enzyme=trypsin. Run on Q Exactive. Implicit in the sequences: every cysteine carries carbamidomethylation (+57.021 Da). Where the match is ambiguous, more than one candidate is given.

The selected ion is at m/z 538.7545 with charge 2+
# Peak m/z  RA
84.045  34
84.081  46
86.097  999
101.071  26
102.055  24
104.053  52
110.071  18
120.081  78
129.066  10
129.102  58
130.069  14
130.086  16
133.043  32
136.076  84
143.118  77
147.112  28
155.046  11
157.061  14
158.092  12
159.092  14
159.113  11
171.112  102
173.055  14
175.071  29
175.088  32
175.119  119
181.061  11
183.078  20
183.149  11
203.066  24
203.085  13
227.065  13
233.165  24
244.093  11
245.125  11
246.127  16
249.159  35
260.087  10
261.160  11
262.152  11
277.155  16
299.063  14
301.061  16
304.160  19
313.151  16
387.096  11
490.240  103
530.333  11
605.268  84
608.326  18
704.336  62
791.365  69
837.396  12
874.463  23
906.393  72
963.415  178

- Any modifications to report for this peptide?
  Yes. On the peptide: deamidation on N3.

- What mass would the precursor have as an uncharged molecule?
  Take the m/z, subtract 1.00728, multiply what remains by 2, and you get 1075.494 Da.

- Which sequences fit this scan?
  LGN[+0.9840]SVDWER
How sure: firm, 99%

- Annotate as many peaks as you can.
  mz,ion
86.097,imm L/I
963.415,y8
175.119,y1
490.240,y3
171.112,b2
605.268,y4
143.118,a2
906.393,y7
791.365,y6
704.336,y5
84.045,imm E-H2O
175.071,int. N[+0.9840]S-CO
102.055,imm E
203.066,int. N[+0.9840]S
304.160,y2
159.092,imm W
173.055,int. GN[+0.9840]
158.092,y1-NH3
260.087,int. GN[+0.9840]S